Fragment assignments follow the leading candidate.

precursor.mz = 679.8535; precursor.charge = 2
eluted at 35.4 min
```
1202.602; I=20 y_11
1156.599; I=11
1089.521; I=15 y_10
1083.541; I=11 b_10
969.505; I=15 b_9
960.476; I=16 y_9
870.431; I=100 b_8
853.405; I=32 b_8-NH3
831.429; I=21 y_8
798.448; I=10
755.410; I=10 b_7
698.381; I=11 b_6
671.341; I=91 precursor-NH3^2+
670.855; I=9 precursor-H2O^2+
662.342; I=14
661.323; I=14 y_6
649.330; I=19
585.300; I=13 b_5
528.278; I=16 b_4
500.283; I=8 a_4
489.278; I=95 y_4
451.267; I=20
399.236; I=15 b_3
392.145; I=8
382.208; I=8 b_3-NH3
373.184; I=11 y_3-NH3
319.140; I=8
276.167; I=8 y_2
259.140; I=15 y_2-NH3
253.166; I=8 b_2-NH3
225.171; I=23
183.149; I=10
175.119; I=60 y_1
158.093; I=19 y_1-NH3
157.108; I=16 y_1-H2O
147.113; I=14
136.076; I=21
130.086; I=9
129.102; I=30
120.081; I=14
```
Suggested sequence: RLEEGIGDVNTR
Confidence in the match: 0.99
Chemical formula: C55H95N19O21
Precursor error: -1.9 ppm
Matched intensity: 76%
Cleavages seen: 11 of 11
Source protein: Uncharacterized protein (TDE_2293, Q73KC5)
Protein's organism: Treponema denticola

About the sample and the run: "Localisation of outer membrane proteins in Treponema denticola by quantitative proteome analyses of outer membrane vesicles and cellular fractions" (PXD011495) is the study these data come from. The sample was obtained from Treponema denticola ATCC 35405. Conditions of this sample: strain: ATCC 35405. Enzymatic digestion was performed using trypsin. MS/MS acquired on Q Exactive.